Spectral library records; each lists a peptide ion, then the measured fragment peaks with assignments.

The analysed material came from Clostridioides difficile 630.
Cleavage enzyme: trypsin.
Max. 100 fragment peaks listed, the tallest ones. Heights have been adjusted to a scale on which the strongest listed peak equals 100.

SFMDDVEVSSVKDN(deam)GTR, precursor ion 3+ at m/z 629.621
333.188	2	y3+
415.225	2	?
448.215	7	y4+
459.201	3	?
527.292	2	?
531.249	2	?
532.285	2	?
538.933	1	?
545.314	3	?
558.364	1	?
559.266	3	?
563.242	2	y5+
563.303	1	?
563.325	63	?
569.057	1	?
575.282	1	?
577.355	2	?
580.304	1	?
590.992	1	?
593.672	1	?
596.793	2	y11++
631.302	8	?
679.349	17	?
809.436	6	?
859.402	34	?
877.414	34	?
881.471	15	?
964.472	14	y9+
970.592	48	?
1009.448	11	?
1063.476	11	?
1081.484	53	?
1291.650	8	y12+
1320.562	22	?
1406.677	17	y13+
1439.733	99	?
1521.704	33	y14+
1571.771	23	?
1643.803	53	?
1652.741	100	y15+
1686.152	18	?
1731.835	13	?
2907.738	19	?
4466.361	15	?
Estimated probability: 0.99

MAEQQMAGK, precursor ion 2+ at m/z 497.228
332.128	1	b3+
406.212	3	y4+
407.221	1	?
437.931	1	?
460.183	1	b4+
476.040	2	?
486.709	1	?
499.196	3	?
501.464	1	?
503.719	2	?
510.256	1	?
514.245	1	?
515.669	1	?
516.959	1	?
517.245	3	y5-NH3+
518.120	1	?
520.317	1	?
520.665	1	?
526.246	1	?
529.921	1	?
531.827	1	?
532.294	1	?
534.271	5	y5+
538.406	2	?
539.135	1	?
541.142	1	?
546.016	1	?
549.779	1	?
549.852	1	?
553.221	3	?
555.094	1	?
559.899	1	?
562.819	1	?
564.039	1	?
568.749	1	?
570.233	3	b5-H2O+
573.209	1	?
577.738	1	?
578.154	1	?
578.824	1	?
580.637	1	?
583.313	2	?
583.881	2	?
584.675	1	?
585.247	1	?
586.849	1	?
588.241	2	b5+
589.881	2	?
590.270	1	?
590.758	1	?
593.677	3	?
593.870	1	?
594.108	1	?
594.711	1	?
595.228	1	?
596.482	1	?
597.820	1	?
598.898	1	?
599.191	1	?
645.301	13	y6-NH3+
662.328	14	y6+
773.361	18	y7-H2O+
791.371	100	y7+
862.408	81	y8+
1687.651	36	?
Estimated probability: 0.99